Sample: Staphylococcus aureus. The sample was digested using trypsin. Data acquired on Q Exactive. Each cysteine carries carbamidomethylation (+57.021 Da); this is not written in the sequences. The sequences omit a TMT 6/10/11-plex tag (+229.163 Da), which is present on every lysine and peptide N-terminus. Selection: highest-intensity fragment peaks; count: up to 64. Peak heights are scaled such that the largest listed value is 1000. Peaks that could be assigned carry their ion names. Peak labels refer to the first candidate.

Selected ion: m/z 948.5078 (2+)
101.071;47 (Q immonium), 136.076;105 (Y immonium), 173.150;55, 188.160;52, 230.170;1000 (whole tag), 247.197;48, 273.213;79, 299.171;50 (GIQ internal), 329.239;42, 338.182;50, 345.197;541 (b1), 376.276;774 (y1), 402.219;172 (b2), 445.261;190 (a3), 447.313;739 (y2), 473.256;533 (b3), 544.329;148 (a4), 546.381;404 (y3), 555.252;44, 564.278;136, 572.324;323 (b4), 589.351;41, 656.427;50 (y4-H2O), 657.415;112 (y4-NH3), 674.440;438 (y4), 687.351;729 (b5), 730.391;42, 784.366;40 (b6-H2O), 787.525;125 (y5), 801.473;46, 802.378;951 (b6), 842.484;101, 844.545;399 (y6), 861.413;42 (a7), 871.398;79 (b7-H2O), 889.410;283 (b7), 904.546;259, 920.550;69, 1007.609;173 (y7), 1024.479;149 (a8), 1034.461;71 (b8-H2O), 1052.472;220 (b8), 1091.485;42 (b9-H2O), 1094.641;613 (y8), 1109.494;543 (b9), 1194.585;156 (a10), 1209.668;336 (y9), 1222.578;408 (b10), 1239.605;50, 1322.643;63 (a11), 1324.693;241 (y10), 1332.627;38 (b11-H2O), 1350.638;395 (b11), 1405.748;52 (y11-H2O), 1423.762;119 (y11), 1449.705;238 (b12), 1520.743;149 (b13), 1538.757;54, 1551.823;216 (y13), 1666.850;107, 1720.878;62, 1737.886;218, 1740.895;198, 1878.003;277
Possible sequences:
1. DGAVDDSYGIQVAK: 0.99
PTMs: only the fixed ones | Molecular formula: C77[13C]8H136N18[15N]2O28 | Mass error: -1.7 ppm | Intensity explained: 86% | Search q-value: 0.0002